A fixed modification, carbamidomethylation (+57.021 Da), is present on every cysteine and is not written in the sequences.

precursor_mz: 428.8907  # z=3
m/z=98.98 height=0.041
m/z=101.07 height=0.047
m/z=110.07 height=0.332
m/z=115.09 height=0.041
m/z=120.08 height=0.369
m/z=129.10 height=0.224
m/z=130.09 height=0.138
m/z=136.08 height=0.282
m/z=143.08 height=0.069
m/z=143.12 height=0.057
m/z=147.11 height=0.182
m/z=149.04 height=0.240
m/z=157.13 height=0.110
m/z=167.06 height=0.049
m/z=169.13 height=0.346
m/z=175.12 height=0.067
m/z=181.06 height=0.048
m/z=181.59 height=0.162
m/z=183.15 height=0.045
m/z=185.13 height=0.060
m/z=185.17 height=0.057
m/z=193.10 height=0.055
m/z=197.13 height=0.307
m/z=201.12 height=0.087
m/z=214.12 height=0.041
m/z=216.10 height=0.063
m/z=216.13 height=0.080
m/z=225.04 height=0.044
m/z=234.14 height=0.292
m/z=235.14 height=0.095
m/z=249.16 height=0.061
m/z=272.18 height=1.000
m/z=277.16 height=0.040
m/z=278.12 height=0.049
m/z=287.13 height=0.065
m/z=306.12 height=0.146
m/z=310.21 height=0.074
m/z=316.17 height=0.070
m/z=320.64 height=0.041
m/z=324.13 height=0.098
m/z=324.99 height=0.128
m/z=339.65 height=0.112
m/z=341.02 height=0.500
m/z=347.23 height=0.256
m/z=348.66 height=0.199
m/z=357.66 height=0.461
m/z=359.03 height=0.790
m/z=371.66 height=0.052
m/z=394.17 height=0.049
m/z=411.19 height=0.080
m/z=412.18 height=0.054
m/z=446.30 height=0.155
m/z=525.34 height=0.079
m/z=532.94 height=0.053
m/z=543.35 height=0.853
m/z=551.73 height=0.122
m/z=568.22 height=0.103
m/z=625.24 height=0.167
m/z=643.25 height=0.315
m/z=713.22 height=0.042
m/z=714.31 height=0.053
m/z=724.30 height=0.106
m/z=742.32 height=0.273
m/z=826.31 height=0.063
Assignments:
- 147.11: y1 +K
- 234.14: y2 +S
- 347.23: y3 +I
- 446.30: y4 +V
- 543.35: y5 +P
- 272.18: y5^2
- 324.13: b3 +EGH
- 643.25: b6 +FDG
- 742.32: b7 +V
- 371.66: b7^2
- 129.10: y1-18
- 130.09: y1-17
- 216.13: y2-18
- 525.34: y5-18
- 306.12: b3-18
- 568.22: b5-18
- 625.24: b6-18
- 724.30: b7-18
- 169.13: internal-VP-28
- 197.13: internal-VP
- 201.12: internal-IS
- 310.21: internal-PVI
- 110.07: imm(H)
- 120.08: imm(F)
- 235.14: y2+i
Possible identities:
  EGHFDGVPVISK, 99%
Chemical formula: C58H89N15O18; Mass error: -0.6 ppm; Explained intensity: 57%; From protein: Inter-alpha-trypsin inhibitor heavy chain H2 (ITIH2, P19823); Location: 231-242; Cleavage: one end was not made by the enzyme; Order taken from the database: E1-H3, F4-G6

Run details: The analysed material came from Homo sapiens. Recorded for this sample: material: sural nerve tissue, fresh frozen; extract: RIPA buffer then 8 M urea, Bullet Blender; dose: 4700 µg tissue. Protein digestion was performed with trypsin. Fragment spectra were generated by HCD and measured on Orbitrap Eclipse.